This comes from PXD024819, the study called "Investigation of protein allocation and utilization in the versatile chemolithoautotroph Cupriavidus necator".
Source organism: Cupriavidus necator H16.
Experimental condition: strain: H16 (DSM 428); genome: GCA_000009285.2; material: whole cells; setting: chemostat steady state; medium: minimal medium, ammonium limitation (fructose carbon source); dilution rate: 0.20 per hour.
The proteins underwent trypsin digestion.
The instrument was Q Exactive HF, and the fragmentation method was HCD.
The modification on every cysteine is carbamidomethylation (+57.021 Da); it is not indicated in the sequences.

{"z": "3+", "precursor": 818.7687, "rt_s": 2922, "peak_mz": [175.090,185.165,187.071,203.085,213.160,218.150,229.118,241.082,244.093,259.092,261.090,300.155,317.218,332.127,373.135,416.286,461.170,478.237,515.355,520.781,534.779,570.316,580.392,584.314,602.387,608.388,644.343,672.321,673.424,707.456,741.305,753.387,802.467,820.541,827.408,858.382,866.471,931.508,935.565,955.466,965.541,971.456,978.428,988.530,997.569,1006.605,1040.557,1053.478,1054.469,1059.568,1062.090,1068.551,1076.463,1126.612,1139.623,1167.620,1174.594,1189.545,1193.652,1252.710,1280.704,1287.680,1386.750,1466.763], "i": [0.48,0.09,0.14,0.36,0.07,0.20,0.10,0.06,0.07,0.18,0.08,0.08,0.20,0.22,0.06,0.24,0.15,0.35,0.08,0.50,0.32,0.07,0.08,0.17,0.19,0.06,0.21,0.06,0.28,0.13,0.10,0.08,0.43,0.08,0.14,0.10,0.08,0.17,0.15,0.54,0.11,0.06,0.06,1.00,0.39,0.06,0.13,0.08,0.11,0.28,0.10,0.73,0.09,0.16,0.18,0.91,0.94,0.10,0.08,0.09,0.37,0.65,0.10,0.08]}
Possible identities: {"AMEEPLRQIVLN(deam)AGEEASVVVAK": 0.99}
Formula: C106H180N28O36S; Monoisotopic mass: 2453.2836 Da; Explained intensity: 86%; Cleavages seen: 18 of 22; Protein: Chaperonin GroEL (groEL, Q0KDR7); Location: 446-468; Organism: Cupriavidus necator; Neutral mass: 2453.284 Da
Ion assignments: {"y2": 218.150, "y3": 317.218, "y4": 416.286, "y5": 515.355, "y6": 602.387, "y7": 673.424, "y8": 802.467, "y9": 931.508, "y10": 988.530, "y11": 1059.568, "y12": 1174.594, "y13": 1287.680, "y13^2": 644.343, "y14": 1386.750, "y19^2": 997.569, "y20^2": 1062.090, "y21^2": 1126.612, "b2": 203.085, "b3": 332.127, "b4": 461.170, "b7": 827.408, "b8": 955.466, "b8^2": 478.237, "b9": 1068.551, "b9^2": 534.779, "b10": 1167.620, "b10^2": 584.314, "b11": 1280.704, "b13": 1466.763, "b14-H2O^2": 753.387, "a2": 175.090, "a9": 1040.557, "a10": 1139.623, "a11": 1252.710, "int. IV-CO": 185.165, "int. N(deam)A": 187.071, "int. IV": 213.160, "int. LN(deam)": 229.118, "int. EE-H2O": 241.082, "int. N(deam)AG": 244.093, "int. EE": 259.092, "int. ME": 261.090, "int. LN(deam)A": 300.155, "int. N(deam)AGE": 373.135, "int. PLRQI": 608.388, "int. PLRQIV": 707.456}